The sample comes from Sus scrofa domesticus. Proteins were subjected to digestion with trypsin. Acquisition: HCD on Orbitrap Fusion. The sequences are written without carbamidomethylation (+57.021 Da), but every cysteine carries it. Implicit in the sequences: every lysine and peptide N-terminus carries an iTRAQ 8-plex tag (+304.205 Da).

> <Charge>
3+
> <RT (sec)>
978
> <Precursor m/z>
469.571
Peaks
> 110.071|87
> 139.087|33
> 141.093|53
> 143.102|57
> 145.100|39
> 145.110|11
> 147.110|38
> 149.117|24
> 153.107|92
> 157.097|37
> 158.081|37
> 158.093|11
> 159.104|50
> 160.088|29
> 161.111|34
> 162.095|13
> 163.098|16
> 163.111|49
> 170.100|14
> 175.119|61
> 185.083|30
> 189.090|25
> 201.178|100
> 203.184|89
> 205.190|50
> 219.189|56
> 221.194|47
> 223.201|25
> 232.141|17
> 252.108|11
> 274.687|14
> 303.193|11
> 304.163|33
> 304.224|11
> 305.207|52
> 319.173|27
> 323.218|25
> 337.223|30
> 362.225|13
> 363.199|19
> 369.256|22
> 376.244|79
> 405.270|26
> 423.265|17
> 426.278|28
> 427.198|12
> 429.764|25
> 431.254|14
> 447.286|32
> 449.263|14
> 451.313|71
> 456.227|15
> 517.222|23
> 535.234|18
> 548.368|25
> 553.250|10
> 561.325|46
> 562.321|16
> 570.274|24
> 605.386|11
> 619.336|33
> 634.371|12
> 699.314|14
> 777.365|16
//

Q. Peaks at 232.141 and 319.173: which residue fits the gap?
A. A gap of 87.032 fits serine (S), residue mass 87.032.

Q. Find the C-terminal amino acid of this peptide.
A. R, arginine.

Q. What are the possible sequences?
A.
1. AANFENHSGR (confidence 0.99)

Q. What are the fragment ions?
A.
- H immonium, 110.071
- y(1)-NH3, 158.093
- y(3)++, 160.088
- y(1), 175.119
- y(2), 232.141
- y(3), 319.173
- b(1), 376.244
- b(2), 447.286
- y(4), 456.227
- y(5)-NH3, 553.250
- b(3), 561.325
- y(5), 570.274
- y(6), 699.314

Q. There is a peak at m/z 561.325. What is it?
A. The ion at m/z 561.325 is b(3), corresponding to the first 3 residues (AAN), charge 1+.

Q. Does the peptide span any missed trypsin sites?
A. No, none.

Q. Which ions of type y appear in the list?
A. y1, y2, y3, y4, y5 and y6.